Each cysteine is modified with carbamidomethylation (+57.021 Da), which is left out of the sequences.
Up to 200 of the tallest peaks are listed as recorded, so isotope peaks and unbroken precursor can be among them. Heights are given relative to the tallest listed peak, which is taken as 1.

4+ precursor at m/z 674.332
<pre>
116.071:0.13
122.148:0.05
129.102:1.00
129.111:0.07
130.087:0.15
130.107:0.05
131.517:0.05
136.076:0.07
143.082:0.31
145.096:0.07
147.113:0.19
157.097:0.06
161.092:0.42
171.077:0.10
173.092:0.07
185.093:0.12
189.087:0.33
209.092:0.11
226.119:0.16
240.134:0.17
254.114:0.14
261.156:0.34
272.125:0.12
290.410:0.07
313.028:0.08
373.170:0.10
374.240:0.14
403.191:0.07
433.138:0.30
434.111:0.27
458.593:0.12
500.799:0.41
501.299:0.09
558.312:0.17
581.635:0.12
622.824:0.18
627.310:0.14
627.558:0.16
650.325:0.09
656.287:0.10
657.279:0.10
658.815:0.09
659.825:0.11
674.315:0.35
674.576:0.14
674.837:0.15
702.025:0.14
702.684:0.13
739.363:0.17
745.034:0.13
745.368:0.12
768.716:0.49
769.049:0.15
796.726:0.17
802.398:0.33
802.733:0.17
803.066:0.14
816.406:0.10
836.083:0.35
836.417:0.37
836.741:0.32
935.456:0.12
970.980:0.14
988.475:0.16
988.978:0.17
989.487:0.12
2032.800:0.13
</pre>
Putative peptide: TSTTAEKTDEEEKEDRAAQSLLNK
Probability correct: 99%
Formula: C109H184N32O47
Bonds covered: 11 of 23
Protein: ATP-dependent RNA helicase DDX19A (DDX19A, Q9NUU7)
Location: 40-63
Labelled peaks: y1-H2O at 129.102, y1-NH3 at 130.087, y1-H2O iso1 at 130.107, internal AA at 143.082, internal TA-CO at 145.096, y1 at 147.113, a2 at 161.092, b2-H2O at 171.077, internal TA at 173.092, b2 at 189.087, y2 at 261.156, b3-H2O at 272.125, b4-H2O at 373.170, y3 at 374.240, y9 2+ at 500.799, y9 2+ iso1 at 501.299, y10 2+ at 558.312, y22 4+ at 627.310, y22 4+ iso1 at 627.558, y18 3+ at 702.025, y19 3+ at 745.034, y19 3+ iso1 at 745.368, y20 3+ at 768.716, y20 3+ iso1 at 769.049, y21 3+ at 802.398, y21 3+ iso1 at 802.733, y21 3+ iso2 at 803.066, y22 3+ at 836.083, y22 3+ iso1 at 836.417, y17 2+ at 988.475, y17 2+ iso1 at 988.978, y17 2+ iso2 at 989.487

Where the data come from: The analysed material came from Homo sapiens. Protein cleavage by trypsin. The experiment used HCD for fragmentation.